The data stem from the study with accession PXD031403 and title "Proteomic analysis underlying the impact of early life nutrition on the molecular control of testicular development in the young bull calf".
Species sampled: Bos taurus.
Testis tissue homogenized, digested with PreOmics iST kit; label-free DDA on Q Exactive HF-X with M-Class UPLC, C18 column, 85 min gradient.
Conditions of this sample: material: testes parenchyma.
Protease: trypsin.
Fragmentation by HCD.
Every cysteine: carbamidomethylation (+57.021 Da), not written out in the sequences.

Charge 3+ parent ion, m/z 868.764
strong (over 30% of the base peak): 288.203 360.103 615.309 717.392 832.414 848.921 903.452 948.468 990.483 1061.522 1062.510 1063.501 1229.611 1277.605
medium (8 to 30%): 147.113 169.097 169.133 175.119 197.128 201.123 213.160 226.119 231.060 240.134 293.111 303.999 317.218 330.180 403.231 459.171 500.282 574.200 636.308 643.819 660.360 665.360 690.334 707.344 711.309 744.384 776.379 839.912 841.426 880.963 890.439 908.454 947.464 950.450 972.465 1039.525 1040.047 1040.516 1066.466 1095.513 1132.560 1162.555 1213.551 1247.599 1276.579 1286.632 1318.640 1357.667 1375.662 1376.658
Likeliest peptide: FSLFGLGGEPGGGAAGPAASADGGTVDLR
Match confidence: near certain, 99%
Calculated mass: 2603.2616 Da | From protein: Golgi-resident adenosine 3',5'-bisphosphate 3'-phosphatase (BPNT2, A0A452DIR7) | Position in protein: 36-64 | Protein's organism: Bos taurus | Precursor neutral mass: 2603.270 Da
Peak assignments: PA internal 169.097; y1 175.119; SL internal 201.123; AGP internal 226.119; PAA internal 240.134; y2 288.203; b3-H2O 330.180; y3 403.231; y13^2+ 615.309; y14^2+ 643.819; y6 660.360; b6 665.360; y7 717.392; y8 832.414; y20-H2O^2+ 839.912; y20^2+ 848.921; b9-H2O 890.439; y9 903.452; b9 908.454; y10-H2O 972.465; y10 990.483; y11 1061.522; y12 1132.560; y13 1229.611; b14 1247.599; y14 1286.632; b15 1318.640; y15 1357.667; b16 1375.662; b16 M+1 1376.658